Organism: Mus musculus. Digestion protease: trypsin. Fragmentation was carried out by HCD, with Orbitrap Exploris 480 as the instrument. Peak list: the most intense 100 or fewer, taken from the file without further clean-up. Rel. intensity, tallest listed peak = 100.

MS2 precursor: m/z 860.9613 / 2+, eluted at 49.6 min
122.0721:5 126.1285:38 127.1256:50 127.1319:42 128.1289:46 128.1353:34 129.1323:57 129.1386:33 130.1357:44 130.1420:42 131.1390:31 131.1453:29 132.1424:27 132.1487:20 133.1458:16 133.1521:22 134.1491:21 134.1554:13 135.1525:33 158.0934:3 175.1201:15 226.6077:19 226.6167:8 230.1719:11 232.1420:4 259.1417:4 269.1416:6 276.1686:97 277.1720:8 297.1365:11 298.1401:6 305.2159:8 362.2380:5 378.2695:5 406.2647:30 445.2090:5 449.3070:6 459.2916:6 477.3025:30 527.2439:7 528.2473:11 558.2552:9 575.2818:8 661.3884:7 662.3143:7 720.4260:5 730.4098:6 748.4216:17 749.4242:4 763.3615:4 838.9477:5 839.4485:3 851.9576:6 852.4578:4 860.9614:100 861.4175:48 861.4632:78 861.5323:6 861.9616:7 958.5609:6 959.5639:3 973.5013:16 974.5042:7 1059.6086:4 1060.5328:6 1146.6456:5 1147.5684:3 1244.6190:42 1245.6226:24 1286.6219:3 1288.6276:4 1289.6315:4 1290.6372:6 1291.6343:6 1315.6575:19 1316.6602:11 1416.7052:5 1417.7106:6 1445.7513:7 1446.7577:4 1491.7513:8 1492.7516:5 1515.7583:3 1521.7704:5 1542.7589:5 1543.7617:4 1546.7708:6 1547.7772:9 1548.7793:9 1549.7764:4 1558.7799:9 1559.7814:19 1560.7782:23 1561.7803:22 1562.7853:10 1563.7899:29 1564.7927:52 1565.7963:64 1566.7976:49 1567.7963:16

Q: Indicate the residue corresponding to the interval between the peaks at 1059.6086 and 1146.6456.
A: Gap: 87.0370 | Match: serine (S) | Residue mass: 87.0320

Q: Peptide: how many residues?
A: 14 residues in total.

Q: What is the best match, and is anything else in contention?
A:
1) [+304.2071]-TAPSSPLTSPSDTR - almost certain

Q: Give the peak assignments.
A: 860.9614 prec^2 | 276.1686 y2 | 861.4632 prec^2 M+1 | 129.1323 tag reporter | 127.1256 tag reporter | 128.1289 tag reporter | 130.1357 tag reporter | 1244.6190 y12 | 127.1319 tag reporter | 130.1420 tag reporter | 126.1285 tag reporter | 128.1353 tag reporter | 129.1386 tag reporter | 135.1525 tag reporter | 131.1390 tag reporter | 406.2647 b1 | 477.3025 b2 | 131.1453 tag reporter | 132.1424 tag reporter | 1245.6226 y12 M+1 | 133.1521 tag reporter | 134.1491 tag reporter | 132.1487 tag reporter | 1315.6575 y13 | 748.4216 b5 | 133.1458 tag reporter | 973.5013 y9 | 175.1201 y1 | 134.1554 tag reporter | 1316.6602 y13 M+1 | 558.2552 y5-17 | 305.2159 tag ion | 575.2818 y5 | 277.1720 y2 M+1 | 974.5042 y9 M+1 | 661.3884 b4 | 1445.7513 b12 | 662.3143 y6 | 861.9616 prec^2 M+2 | 1060.5328 y10 | 958.5609 b7 | 730.4098 b5-18 | 459.2916 b2-18 | 449.3070 a2 | 851.9576 prec-18^2 | 378.2695 a1 | 1146.6456 b9 | 720.4260 a5 | 852.4578 prec-18^2 M+1 | 1059.6086 b8 | 763.3615 y7 | 1446.7577 b12 M+1 | 749.4242 b5 M+1 | 259.1417 y2-17 | 158.0934 y1-17 | 959.5639 b7 M+1 | 1147.5684 y11

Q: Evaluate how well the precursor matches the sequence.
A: A theoretical m/z of 860.9555 puts the error at +6.8 ppm.

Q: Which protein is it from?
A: Testis-expressed protein 2 (Tex2, Q6ZPJ0), residues 261 to 274.